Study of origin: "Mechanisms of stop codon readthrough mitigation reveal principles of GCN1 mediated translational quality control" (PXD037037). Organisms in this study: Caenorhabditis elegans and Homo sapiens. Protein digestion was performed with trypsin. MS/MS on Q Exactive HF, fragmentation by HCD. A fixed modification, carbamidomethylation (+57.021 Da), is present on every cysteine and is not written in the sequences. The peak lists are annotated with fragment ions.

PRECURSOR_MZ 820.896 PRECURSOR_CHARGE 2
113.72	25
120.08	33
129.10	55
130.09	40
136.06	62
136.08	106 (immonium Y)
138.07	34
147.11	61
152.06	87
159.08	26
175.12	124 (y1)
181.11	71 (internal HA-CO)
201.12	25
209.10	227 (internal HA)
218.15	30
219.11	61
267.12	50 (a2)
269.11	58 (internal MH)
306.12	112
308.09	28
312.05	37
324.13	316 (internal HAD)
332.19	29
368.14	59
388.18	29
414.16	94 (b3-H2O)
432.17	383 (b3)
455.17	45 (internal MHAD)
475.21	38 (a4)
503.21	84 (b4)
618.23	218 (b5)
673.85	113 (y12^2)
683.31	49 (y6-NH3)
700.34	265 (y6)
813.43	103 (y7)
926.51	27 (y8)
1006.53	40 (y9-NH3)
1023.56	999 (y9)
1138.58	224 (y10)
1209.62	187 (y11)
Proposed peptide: YMHADPILPNANER, probability 99%
Modifications: none; Monoisotopic mass: 1639.7777 Da; Cleavages seen: 8 of 13; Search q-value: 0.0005; Protein: Secreted protein (CELE_T27E7.1, O45855); Location: 99-112; Species: Caenorhabditis elegans; Neutral mass: 1639.777 Da; Order not fixed by the main ion series: Y1-M2, P9-E13